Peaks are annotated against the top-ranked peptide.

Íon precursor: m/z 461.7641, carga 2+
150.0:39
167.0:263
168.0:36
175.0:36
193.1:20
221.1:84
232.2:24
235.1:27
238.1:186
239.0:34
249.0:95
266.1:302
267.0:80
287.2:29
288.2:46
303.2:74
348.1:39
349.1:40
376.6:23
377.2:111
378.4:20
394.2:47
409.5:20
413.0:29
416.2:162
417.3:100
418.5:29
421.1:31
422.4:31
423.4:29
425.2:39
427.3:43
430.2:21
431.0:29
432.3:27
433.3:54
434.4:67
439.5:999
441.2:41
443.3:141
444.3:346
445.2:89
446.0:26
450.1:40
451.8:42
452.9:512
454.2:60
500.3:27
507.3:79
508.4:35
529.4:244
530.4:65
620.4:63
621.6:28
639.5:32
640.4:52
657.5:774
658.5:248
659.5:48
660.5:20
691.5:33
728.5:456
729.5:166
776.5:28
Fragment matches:
y2 232.2
y3 303.2
y4 416.2
y5 529.4
y6 657.5
y7 728.5
b2 266.1
b3 394.2
b4 507.3
b5 620.4
b6 691.5
y6-H2O 639.5
y6-NH3 640.4
b3-NH3 377.2
a1 167.0
a2 238.1
precursor-H2O(2+) 452.9
b3-NH3 isotope 378.4
b4 isotope 508.4
y5 isotope 530.4
b5 isotope 621.6
y6 isotope 658.5
y7 isotope 729.5
ID: H[+57.0215]AQIIAGR
Assignment confidence: 70%
Close rivals: [+57.0215]-HAQIIAGR, probability 20%
Taxon: Mus musculus

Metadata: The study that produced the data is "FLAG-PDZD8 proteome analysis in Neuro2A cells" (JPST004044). The sample was prepared from Mus musculus. FLAG immunopurification from whole cell extracts, SDS-PAGE with silver staining, shotgun LC-MS/MS on an LTQ Orbitrap. Sample conditions: strain: Neuro2A; material: cells; extract: FLAG immunoprecipitate. The sample was digested using trypsin. Instrument used: LTQ Orbitrap. Fragment masses are of low resolution, good to about 0.5 m/z.